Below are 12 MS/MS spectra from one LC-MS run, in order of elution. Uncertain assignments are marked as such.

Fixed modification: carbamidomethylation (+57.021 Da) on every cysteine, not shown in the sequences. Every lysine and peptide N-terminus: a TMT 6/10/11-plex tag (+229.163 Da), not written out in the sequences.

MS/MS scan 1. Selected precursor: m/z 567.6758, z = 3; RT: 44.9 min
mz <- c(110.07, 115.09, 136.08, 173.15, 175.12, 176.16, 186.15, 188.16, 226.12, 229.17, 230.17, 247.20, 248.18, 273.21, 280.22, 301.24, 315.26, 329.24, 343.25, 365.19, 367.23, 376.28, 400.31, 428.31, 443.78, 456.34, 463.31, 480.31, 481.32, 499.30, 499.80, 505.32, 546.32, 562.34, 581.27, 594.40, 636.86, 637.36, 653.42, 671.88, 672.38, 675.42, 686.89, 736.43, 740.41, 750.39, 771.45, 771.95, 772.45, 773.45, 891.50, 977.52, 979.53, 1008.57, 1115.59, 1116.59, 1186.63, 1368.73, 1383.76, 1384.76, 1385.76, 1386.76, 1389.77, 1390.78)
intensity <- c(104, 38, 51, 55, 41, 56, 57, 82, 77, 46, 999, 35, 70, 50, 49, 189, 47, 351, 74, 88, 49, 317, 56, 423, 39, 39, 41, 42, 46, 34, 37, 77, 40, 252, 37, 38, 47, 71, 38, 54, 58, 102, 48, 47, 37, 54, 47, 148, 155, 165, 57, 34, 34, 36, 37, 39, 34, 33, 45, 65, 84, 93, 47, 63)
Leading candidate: VVPQRSEIGEK with an M+1 precursor
Confidence in the match: 0.99
Chemical formula: C69[13C]8H132N18[15N]2O22
Calculated monoisotopic mass: 1699.0034 Da
Source protein: Centrosomal protein of 170 kDa (Cep170, Q6A065)
Protein positions: 657-667
Precursor neutral mass: 1700.006 Da (M+1 peak)
Residues the ladder does not order: P3-Q4, S6-E7
Fragment ions: {"cleaved tag": 230.17, "a1": 301.24, "b1": 329.24, "y1": 376.28, "a2": 400.31, "b2": 428.31, "y2": 505.32, "y3": 562.34, "y9^2": 636.86, "y9^2 M+1": 637.36, "b4": 653.42, "y4": 675.42, "y6": 891.50, "b7-NH3": 1008.57}

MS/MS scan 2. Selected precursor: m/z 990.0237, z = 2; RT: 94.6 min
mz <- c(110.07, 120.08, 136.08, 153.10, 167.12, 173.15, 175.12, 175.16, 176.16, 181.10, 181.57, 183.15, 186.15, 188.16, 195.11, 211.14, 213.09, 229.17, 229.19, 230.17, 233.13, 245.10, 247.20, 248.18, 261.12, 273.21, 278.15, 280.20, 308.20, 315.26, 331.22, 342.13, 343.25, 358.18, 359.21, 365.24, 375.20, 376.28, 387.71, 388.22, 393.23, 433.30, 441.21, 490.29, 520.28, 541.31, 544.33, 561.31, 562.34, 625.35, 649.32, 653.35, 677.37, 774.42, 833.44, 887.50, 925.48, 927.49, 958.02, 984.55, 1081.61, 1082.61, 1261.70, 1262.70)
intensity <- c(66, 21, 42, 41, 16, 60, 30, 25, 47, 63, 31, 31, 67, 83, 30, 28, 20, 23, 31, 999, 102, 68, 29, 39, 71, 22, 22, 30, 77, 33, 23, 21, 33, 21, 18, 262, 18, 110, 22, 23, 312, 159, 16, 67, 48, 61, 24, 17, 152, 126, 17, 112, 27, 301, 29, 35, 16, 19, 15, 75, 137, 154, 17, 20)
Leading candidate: YPYPM[Oxidation]PPLPDEGK with an M+1 precursor
Confidence in the match: 0.95
Chemical formula: C87[13C]8H142N16[15N]2O25S
Calculated monoisotopic mass: 1977.0323 Da
Source protein: Disintegrin and metalloproteinase domain-containing protein 22 (Adam22, Q9R1V6)
Protein positions: 878-890
Precursor neutral mass: 1978.033 Da (M+1 peak)
Residues the ladder does not order: P4-M5
Fragment ions: {"imm(Y)": 136.08, "int. PP-CO": 167.12, "int. PL-CO": 183.15, "int. PP": 195.11, "int. PL": 211.14, "int. PD": 213.09, "cleaved tag": 230.17, "int. PY-CO": 233.13, "int. PM[Oxidation]": 245.10, "int. PY": 261.12, "int. PPL": 308.20, "int. PDE": 342.13, "int. PYP": 358.18, "a1": 365.24, "y1": 376.28, "b1": 393.23, "y2": 433.30, "b2": 490.29, "int. PPLPD": 520.28, "y8^2": 541.31, "y3-H2O": 544.33, "y3": 562.34, "a3": 625.35, "int. PPLPDE": 649.32, "b3": 653.35, "y4": 677.37, "y5": 774.42, "b5-CH4SO": 833.44, "y6": 887.50, "y7": 984.55, "y8": 1081.61, "y8 M+1": 1082.61, "y10-CH4SO": 1261.70, "y10-CH4SO M+1": 1262.70}

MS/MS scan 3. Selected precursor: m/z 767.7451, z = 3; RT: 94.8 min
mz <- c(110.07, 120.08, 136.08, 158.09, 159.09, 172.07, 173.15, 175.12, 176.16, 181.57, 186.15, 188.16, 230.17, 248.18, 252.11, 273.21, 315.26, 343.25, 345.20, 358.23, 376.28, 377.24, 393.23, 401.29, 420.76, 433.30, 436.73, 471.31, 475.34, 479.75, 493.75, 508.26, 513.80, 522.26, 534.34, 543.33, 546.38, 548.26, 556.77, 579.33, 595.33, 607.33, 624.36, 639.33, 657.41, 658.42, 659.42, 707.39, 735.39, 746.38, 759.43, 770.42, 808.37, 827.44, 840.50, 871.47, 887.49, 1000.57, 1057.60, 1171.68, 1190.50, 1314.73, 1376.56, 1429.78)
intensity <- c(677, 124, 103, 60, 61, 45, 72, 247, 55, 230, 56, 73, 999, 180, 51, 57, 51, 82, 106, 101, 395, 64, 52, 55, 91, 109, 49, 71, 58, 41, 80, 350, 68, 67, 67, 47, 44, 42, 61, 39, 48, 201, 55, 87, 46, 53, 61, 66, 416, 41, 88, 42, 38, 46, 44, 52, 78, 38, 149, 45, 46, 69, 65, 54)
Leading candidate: YDVQHNGSLGLQGTAELLR with an M+1 precursor
Confidence in the match: 0.99
Chemical formula: C97[13C]4H163N28[15N]O32
Calculated monoisotopic mass: 2299.2123 Da
Source protein: Inositol hexakisphosphate and diphosphoinositol-pentakisphosphate kinase 1 (Ppip5k1, A2ARP1)
Protein positions: 744-762
Precursor neutral mass: 2300.213 Da (M+1 peak)
Residues the ladder does not order: S8-L9, G13-E16
Fragment ions: {"imm(H)": 110.07, "imm(Y)": 136.08, "y1-NH3": 158.09, "y1": 175.12, "cleaved tag": 230.17, "b1": 393.23, "y3": 401.29, "b5^2": 436.73, "b6^2": 493.75, "b2": 508.26, "b7^2": 522.26, "b8-H2O^2": 556.77, "a3": 579.33, "b3": 607.33, "a4": 707.39, "b4": 735.39, "y7": 759.43, "y8": 887.49, "y9": 1000.57, "y10": 1057.60, "y13": 1314.73}

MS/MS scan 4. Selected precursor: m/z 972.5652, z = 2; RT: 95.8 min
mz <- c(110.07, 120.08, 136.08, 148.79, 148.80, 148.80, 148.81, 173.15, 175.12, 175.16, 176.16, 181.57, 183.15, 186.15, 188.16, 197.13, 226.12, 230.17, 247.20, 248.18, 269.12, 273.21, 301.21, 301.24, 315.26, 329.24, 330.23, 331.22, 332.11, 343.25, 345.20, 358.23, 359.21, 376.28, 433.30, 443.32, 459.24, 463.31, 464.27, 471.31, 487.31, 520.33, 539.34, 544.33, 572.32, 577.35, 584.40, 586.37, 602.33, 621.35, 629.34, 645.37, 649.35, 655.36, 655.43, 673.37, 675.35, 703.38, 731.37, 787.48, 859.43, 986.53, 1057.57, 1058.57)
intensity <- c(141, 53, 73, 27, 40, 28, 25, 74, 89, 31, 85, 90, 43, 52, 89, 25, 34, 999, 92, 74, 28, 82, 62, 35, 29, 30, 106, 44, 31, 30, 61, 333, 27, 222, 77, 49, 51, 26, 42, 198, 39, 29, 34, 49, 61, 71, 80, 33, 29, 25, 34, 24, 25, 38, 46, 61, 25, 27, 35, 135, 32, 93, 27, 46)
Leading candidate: QLIATDDAVPLGSGK with an M+1 precursor
Confidence in the match: 0.99
Chemical formula: C80[13C]8H149N19[15N]2O27
Calculated monoisotopic mass: 1942.1141 Da
Source protein: Bridge-like lipid transfer protein family member 2 (Bltp2, Q5SYL3)
Protein positions: 2061-2075
Precursor neutral mass: 1943.116 Da (M+1 peak)
Residues the ladder does not order: T5-D7, P10-L11
Fragment ions: {"cleaved tag": 230.17, "a1": 330.23, "int. TDD": 332.11, "b1": 358.23, "y1": 376.28, "y2": 433.30, "a2": 443.32, "b2": 471.31, "y3": 520.33, "y4": 577.35, "b3": 584.40, "b4": 655.43, "y6": 787.48, "b7": 986.53, "b8": 1057.57, "b8 M+1": 1058.57}

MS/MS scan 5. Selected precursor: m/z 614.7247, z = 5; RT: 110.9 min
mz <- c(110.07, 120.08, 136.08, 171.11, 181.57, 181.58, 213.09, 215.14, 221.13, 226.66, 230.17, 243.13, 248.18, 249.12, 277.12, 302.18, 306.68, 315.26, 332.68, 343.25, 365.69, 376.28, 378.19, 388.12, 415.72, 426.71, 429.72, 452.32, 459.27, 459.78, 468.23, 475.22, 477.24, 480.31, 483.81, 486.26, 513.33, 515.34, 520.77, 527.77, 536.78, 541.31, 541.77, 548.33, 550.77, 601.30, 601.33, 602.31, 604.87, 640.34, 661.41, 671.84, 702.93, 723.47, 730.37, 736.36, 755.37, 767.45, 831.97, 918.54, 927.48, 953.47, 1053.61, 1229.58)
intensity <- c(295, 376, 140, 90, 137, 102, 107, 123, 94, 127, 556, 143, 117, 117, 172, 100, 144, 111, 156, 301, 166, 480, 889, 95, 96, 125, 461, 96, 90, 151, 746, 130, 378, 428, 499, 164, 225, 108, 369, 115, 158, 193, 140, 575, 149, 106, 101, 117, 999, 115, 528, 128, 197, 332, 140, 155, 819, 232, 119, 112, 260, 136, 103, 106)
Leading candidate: LHCDPTFELEEM[Oxidation]ILESRPLHK with an M+1 precursor
Confidence in the match: 0.99
Chemical formula: C130[13C]8H220N32[15N]2O40S2
Calculated monoisotopic mass: 3067.5877 Da
Source protein: Serine/threonine-protein kinase 32C (Stk32c, Q8QZV4)
Protein positions: 378-398
Precursor neutral mass: 3068.587 Da (M+1 peak)
Residues the ladder does not order: E11-M12, S16-R17, P18-L19
Fragment ions: {"imm(H)": 110.07, "imm(F)": 120.08, "int. DP": 213.09, "int. EL-CO": 215.14, "int. TF-CO": 221.13, "cleaved tag": 230.17, "int. EL": 243.13, "int. TF": 249.12, "int. FE": 277.12, "a1": 315.26, "b1": 343.25, "y1": 376.28, "b4^2": 378.19, "b5^2": 426.71, "a2": 452.32, "b6-H2O^2": 468.23, "int. PTFE": 475.22, "b6^2": 477.24, "b2": 480.31, "y6^2": 483.81, "int. LESR": 486.26, "y2": 513.33, "b7-H2O^2": 541.77, "y7^2": 548.33, "b7^2": 550.77, "y8^2": 604.87, "b3": 640.34, "y9^2": 661.41, "b9^2": 671.84, "y4": 723.47, "b10^2": 736.36, "b4": 755.37, "b6": 953.47, "b8": 1229.58}

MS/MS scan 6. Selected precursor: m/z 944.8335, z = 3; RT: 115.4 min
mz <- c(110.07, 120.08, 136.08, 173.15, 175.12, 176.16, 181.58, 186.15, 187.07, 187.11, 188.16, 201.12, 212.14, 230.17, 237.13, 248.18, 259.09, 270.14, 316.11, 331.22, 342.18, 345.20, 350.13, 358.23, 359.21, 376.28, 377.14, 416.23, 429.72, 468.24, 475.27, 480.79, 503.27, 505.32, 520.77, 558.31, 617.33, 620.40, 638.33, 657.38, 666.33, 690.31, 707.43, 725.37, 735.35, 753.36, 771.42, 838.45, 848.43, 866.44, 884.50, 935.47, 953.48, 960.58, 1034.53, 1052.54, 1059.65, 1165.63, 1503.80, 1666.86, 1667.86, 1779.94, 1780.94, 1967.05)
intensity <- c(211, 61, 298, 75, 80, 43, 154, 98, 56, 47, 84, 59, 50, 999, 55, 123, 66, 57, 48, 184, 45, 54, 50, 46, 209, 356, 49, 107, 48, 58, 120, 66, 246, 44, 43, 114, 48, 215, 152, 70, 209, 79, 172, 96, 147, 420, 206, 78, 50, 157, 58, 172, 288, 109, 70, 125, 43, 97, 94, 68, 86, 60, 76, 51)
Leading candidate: EGSYSISVLYGEEEVPRSPFK with an M+1 precursor
Confidence in the match: 0.99
Chemical formula: C123[13C]8H201N27[15N]2O40
Calculated monoisotopic mass: 2830.4795 Da
Source protein: Filamin-A (Flna, Q8BTM8)
Protein positions: 1516-1536
Precursor neutral mass: 2831.479 Da (M+1 peak)
Residues the ladder does not order: G11-E14, P16-R17, P19-F20
Fragment ions: {"imm(F)": 120.08, "imm(Y)": 136.08, "int. GE": 187.07, "int. SV": 187.11, "int. SI": 201.12, "cleaved tag": 230.17, "int. EE": 259.09, "int. GEE": 316.11, "a1": 331.22, "int. YGE": 350.13, "b1": 359.21, "y1": 376.28, "b2": 416.23, "a3": 475.27, "y6^2": 480.79, "b3": 503.27, "y3": 620.40, "a4": 638.33, "b4": 666.33, "y4": 707.43, "a5": 725.37, "b5-H2O": 735.35, "b5": 753.36, "a6": 838.45, "b6-H2O": 848.43, "b6": 866.44, "b7-H2O": 935.47, "b7": 953.48, "y6": 960.58, "b8-H2O": 1034.53, "b8": 1052.54, "y7": 1059.65, "b9": 1165.63, "y11": 1503.80, "y12": 1666.86, "y12 M+1": 1667.86, "y13": 1779.94, "y13 M+1": 1780.94}

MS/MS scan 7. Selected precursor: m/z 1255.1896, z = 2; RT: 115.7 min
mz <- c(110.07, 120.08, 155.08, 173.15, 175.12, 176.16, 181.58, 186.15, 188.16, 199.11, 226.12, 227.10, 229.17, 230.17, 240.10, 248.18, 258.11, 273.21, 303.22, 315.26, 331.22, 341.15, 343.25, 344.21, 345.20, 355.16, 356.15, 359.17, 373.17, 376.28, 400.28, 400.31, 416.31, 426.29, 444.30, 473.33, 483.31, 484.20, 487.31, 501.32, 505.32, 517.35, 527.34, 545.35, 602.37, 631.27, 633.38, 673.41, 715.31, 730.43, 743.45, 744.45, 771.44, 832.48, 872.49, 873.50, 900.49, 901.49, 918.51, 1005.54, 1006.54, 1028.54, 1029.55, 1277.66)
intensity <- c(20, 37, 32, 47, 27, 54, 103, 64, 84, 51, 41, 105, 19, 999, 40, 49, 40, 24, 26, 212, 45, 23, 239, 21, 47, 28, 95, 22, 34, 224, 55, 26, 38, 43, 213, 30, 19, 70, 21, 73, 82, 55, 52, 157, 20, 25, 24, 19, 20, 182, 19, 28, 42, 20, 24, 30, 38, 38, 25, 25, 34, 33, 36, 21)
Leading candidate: ITTPEEQFTLISSTPQEK with an M+2 precursor
Confidence in the match: 0.99
Chemical formula: C106[13C]8H185N23[15N]2O37
Calculated monoisotopic mass: 2506.3572 Da
Source protein: Alsin (Als2, Q920R0)
Protein positions: 970-987
Precursor neutral mass: 2508.365 Da (M+2 peak)
Residues the ladder does not order: P4-E5, F8-I11, S13-T14
Fragment ions: {"imm(F)": 120.08, "cleaved tag": 230.17, "a1": 315.26, "b1": 343.25, "int. PQE": 355.16, "int. PEE": 356.15, "int. SSTP": 373.17, "y1": 376.28, "a2": 416.31, "b2-H2O": 426.29, "b2": 444.30, "int. PEEQ": 484.20, "y2-H2O": 487.31, "y2": 505.32, "a3": 517.35, "b3-H2O": 527.34, "b3": 545.35, "int. PEEQF": 631.27, "y3": 633.38, "y4": 730.43, "a5": 743.45, "a5 M+1": 744.45, "b5": 771.44, "a6": 872.49, "a6 M+1": 873.50, "b6": 900.49, "y6-NH3": 901.49, "y6": 918.51, "y7": 1005.54, "y7 M+1": 1006.54, "b7": 1028.54, "b7 M+1": 1029.55}

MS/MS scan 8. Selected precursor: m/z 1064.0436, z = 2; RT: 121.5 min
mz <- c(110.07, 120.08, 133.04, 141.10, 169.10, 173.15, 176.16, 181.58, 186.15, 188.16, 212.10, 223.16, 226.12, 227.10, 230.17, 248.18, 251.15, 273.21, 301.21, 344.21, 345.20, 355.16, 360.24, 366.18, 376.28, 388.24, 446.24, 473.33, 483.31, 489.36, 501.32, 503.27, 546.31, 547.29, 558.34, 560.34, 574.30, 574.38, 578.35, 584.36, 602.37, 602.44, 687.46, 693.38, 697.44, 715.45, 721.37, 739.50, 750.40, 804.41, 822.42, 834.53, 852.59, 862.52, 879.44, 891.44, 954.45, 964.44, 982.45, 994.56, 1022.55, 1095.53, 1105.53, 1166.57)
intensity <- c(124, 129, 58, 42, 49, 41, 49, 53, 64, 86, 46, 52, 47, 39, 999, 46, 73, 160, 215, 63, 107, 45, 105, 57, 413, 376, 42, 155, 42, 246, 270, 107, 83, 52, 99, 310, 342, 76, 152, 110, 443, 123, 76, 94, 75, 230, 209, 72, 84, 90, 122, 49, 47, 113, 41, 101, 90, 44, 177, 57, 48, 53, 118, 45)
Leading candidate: ASLTLFCPEEGDW[Oxidation]K
Confidence in the match: 0.90
Chemical formula: C90[13C]8H149N19[15N]2O29S
Calculated monoisotopic mass: 2126.0760 Da
Source protein: Microtubule-associated protein 1B (Map1b, P14873)
Protein positions: 184-197
Precursor neutral mass: 2126.073 Da
Residues the ladder does not order: P8-E9
Fragment ions: {"imm(F)": 120.08, "imm(C(cam))": 133.04, "int. PE": 227.10, "cleaved tag": 230.17, "a1": 273.21, "b1": 301.21, "a2": 360.24, "y1": 376.28, "b2": 388.24, "a3": 473.33, "b3-H2O": 483.31, "b3": 501.32, "y2-H2O": 560.34, "a4": 574.38, "y2": 578.35, "b4-H2O": 584.36, "b4": 602.37, "a5": 687.46, "y3": 693.38, "b5-H2O": 697.44, "b5": 715.45, "y4": 750.40, "a6": 834.53, "b6": 862.52, "y5": 879.44, "a7": 994.56, "b7": 1022.55, "y7": 1105.53}

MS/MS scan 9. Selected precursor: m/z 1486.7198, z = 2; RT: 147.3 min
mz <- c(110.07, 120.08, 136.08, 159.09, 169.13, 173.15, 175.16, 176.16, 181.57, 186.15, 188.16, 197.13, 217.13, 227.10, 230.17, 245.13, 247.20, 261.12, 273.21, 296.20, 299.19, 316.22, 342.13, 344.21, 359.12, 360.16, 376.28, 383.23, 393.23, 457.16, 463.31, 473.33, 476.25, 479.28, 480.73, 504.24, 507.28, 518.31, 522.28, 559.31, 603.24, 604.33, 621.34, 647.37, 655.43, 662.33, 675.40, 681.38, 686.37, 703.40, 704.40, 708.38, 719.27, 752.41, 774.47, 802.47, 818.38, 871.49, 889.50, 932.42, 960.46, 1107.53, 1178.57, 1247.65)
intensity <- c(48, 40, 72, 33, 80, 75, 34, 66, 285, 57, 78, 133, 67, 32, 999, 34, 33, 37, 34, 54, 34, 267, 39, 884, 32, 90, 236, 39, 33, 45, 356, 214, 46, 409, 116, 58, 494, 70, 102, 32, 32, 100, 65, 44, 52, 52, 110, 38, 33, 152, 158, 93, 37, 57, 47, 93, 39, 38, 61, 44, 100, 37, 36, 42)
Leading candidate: NYPVVSIEDPFDQDDWAAW[Dioxidation]SK
Confidence in the match: 0.90
Chemical formula: C130[13C]8H196N28[15N]2O43
Calculated monoisotopic mass: 2971.4282 Da
Source protein: Gamma-enolase (Eno2, P17183)
Protein positions: 286-306
Precursor neutral mass: 2971.425 Da
Residues the ladder does not order: I7-A17
Fragment ions: {"imm(F)": 120.08, "imm(Y)": 136.08, "imm(W)": 159.09, "int. PV-CO": 169.13, "int. PV": 197.13, "int. PF-CO": 217.13, "cleaved tag": 230.17, "int. PF": 245.13, "int. YP": 261.12, "int. PVV": 296.20, "a1": 316.22, "int. EDP": 342.13, "b1": 344.21, "int. DQD": 359.12, "int. DPF": 360.16, "y1": 376.28, "int. PVVS": 383.23, "y2": 463.31, "a2": 479.28, "b2": 507.28, "int. PFDQD": 603.24, "b3": 604.33, "a4": 675.40, "y3": 681.38, "b4-NH3": 686.37, "b4": 703.40, "y4": 752.41, "a5": 774.47, "b5": 802.47, "b6-H2O": 871.49, "b6": 889.50, "y7-NH3": 1107.53}

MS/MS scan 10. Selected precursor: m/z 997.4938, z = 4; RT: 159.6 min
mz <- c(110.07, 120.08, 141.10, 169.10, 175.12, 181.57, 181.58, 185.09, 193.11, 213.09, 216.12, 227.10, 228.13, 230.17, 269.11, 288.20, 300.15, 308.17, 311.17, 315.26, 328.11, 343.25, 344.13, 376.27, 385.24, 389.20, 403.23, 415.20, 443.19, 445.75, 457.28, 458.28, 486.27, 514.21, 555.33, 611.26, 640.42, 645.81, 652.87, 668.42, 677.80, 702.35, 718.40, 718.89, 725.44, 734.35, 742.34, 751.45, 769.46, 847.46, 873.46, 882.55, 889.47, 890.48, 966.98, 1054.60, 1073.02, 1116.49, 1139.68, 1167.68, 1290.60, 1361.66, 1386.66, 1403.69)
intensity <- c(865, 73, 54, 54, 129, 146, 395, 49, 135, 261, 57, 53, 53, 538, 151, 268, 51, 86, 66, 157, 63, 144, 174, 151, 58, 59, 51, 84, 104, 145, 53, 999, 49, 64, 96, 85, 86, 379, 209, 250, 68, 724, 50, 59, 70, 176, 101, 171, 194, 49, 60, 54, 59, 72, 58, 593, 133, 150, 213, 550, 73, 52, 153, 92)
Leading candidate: IDPLTLDGLHMLNDPDMVLADPATEDTFRM[Oxidation]DRL with an M+1 precursor
Confidence in the match: 0.85
Runners-up: something else, probability 0.15
Chemical formula: C169[13C]4H278N43[15N]O57S3
Calculated monoisotopic mass: 3984.9474 Da
Source protein: CREB-regulated transcription coactivator 1 (Crtc1, Q68ED7)
Protein positions: 598-630
Precursor neutral mass: 3985.946 Da (M+1 peak)
Residues the ladder does not order: D7-G8, L12-D14, P15-D21, P22-M30, R32-L33
Fragment ions: {"imm(H)": 110.07, "imm(F)": 120.08, "int. PA-CO": 141.10, "int. PA": 169.10, "int. DP-CO": 185.09, "int. DP": 213.09, "int. LN": 228.13, "cleaved tag": 230.17, "int. HM": 269.11, "y2": 288.20, "int. LAD": 300.15, "int. GLH": 308.17, "a1": 315.26, "int. DPD": 328.11, "b1": 343.25, "int. PDM": 344.13, "y3": 403.23, "int. PDMV": 443.19, "b2": 458.28, "y4-CH4SO": 486.27, "int. PATED": 514.21, "b3": 555.33, "a4": 640.42, "b10^2": 652.87, "b4": 668.42, "y12-CH4SO^2": 702.35, "b11^2": 718.40, "b11^2 M+1": 718.89, "y12^2": 734.35, "b5-H2O": 751.45, "b5": 769.46, "b6": 882.55, "b14^2": 889.47, "y7-CH4SO": 890.48, "b8": 1054.60, "a9": 1139.68, "b9": 1167.68, "y12-CH4SO": 1403.69}

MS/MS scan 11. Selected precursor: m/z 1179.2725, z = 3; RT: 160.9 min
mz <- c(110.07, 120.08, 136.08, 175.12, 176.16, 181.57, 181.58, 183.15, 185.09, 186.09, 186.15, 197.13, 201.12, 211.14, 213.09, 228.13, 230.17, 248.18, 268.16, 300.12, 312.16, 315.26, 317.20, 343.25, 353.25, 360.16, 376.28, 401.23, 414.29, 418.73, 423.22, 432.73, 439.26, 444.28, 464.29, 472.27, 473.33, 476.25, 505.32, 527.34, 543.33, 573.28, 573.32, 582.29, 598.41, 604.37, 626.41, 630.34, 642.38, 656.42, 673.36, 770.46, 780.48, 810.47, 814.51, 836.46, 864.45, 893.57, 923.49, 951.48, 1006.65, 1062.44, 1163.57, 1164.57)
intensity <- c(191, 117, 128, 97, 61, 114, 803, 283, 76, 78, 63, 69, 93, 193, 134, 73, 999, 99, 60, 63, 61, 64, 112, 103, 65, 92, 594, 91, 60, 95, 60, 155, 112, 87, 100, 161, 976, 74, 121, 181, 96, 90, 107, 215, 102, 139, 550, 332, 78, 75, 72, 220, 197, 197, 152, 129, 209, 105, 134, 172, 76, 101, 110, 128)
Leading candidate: NGATGPHSPDPLLDEQAFGDLMDLPIMPK with an M+1 precursor
Confidence in the match: 0.90
Chemical formula: C151[13C]8H250N36[15N]2O48S2
Calculated monoisotopic mass: 3533.7940 Da
Source protein: Cdc42 effector protein 4 (Cdc42ep4, Q9JM96)
Protein positions: 158-186
Precursor neutral mass: 3534.796 Da (M+1 peak)
Residues the ladder does not order: N1-G2, P6-H7, P9-D10, P11-L24, P25-I26
Fragment ions: {"imm(H)": 110.07, "imm(F)": 120.08, "cleaved tag": 230.17, "int. SPD": 300.12, "int. DLM": 360.16, "y1": 376.28, "b2": 401.23, "int. PDPL": 423.22, "b7^2": 432.73, "int. DPLL": 439.26, "a3": 444.28, "b3": 472.27, "y2": 473.33, "b8^2": 476.25, "b10-H2O^2": 573.28, "b4": 573.32, "b10^2": 582.29, "y3": 604.37, "b5": 630.34, "y5": 814.51, "a7": 836.46, "b7": 864.45, "a8": 923.49, "b8": 951.48, "b10": 1163.57, "b10 M+1": 1164.57}

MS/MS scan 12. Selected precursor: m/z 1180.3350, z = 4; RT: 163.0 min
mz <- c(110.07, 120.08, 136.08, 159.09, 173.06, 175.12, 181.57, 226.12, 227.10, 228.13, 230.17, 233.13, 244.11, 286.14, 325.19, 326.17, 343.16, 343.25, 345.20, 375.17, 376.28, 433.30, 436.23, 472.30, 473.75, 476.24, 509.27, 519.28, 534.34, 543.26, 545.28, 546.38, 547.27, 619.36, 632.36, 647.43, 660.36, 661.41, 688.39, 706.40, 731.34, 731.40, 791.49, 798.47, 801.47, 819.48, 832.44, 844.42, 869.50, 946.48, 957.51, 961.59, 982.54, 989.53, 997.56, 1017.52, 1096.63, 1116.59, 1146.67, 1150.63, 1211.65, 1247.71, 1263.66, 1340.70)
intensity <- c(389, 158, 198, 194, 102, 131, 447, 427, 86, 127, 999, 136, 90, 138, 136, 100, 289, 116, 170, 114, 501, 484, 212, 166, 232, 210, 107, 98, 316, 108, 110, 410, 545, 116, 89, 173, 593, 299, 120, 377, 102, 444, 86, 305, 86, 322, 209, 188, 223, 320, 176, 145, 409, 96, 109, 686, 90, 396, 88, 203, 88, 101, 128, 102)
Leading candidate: AEDEGIICVEGM[Oxidation]AGGAVHIDYNCVPSVIYTHPEVAWVGK with an M+1 precursor
Confidence in the match: 0.45
Runners-up: AEDEGIICVEGMAGGAVHIDYNCVPSVIYTHPEVAW[Oxidation]VGK with an M+1 precursor, probability 0.10; something else, probability 0.45
Precursor neutral mass: 4717.311 Da (M+1 peak)
Fragment ions (best match): {"imm(H)": 110.07, "imm(Y)": 136.08, "imm(W)": 159.09, "cleaved tag": 230.17, "y1": 376.28, "y2": 433.30, "b3": 545.28, "b5": 731.34, "b6": 844.42, "b7": 957.51, "y8-H2O": 1096.63}

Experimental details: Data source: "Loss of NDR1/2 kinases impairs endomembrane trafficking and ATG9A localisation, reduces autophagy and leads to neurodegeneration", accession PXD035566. The sample comes from Mus musculus. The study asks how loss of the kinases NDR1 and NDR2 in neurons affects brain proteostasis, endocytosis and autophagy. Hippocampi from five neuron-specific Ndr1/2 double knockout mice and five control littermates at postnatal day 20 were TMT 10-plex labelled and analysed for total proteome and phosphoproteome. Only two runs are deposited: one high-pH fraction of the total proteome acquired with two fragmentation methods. Hippocampus lysis, trypsin digestion, TMT 10-plex labelling, pooling, C18 cleanup, sequential TiO2/Fe-NTA phosphoenrichment (flow-through for total proteome), high-pH reversed-phase fractionation; DDA on Orbitrap Eclipse with HCD MS2 or SPS MS3. Conditions of this sample: strain: C57BL/6J background; material: hippocampus; time: postnatal day 20; extract: total proteome (phospho-enrichment flow-through), high-pH reversed-phase fraction; tmt mix: 5 control and 5 Ndr1/2 double knockout hippocampi; fraction: high-pH fraction 4. The digestion used trypsin. Tandem mass spectra were obtained on Orbitrap Eclipse by means of HCD fragmentation.